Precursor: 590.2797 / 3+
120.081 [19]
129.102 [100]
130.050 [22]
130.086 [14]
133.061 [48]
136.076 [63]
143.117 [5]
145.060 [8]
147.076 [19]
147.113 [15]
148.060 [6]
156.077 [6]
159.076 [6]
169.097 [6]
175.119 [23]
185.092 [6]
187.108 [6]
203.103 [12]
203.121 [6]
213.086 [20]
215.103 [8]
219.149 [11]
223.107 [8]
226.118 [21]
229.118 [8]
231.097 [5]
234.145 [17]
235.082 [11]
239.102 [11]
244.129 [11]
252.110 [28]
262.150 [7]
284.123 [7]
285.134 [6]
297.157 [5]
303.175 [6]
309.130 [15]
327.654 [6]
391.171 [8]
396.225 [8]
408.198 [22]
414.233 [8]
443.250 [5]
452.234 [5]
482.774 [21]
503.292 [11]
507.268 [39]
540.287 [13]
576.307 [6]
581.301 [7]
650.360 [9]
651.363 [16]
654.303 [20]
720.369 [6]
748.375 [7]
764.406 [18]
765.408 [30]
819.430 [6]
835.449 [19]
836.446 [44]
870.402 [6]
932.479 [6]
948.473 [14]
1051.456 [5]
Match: NHGVVM[Oxidation]PDANKENTLN
Assignment confidence: 99%
Other possibilities: n/a
Mods: oxidation on M6 | Calculated monoisotopic mass: 1767.8210 Da | Cleavages seen: 8 of 15 | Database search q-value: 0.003 | Protein match: Methylmalonate-semialdehyde/malonate-semialdehyde dehydrogenase [acylating], mitochondrial (Aldh6a1, Q9EQ20) | Location: 288-303 | Order taken from the database: N1-H2, P7-D8, A9-N10, K11-L15
Fragment matches:
133.061  y1 +N
452.234  y8++
252.110  b2 +NH
309.130  b3 +G
408.198  b4 +V
507.268  b5 +V
654.303  b6 +M[Oxidation]
327.654  b6++
1051.456  b10
229.118  y2-NH3
235.082  b2-NH3
391.171  b4-NH3
284.123  int. PDA

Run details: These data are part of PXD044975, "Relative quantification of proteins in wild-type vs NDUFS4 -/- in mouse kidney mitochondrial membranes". The sample under study is from Mus musculus. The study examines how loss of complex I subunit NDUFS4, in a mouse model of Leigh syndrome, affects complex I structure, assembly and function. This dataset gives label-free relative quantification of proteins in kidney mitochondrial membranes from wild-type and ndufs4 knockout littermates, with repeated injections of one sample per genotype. Recorded for this sample: material: kidney mitochondrial membranes; genotype: wild type; health: healthy; time: age 4-5 weeks. The proteins underwent trypsin digestion. Data were collected with HCD fragmentation on Q Exactive HF.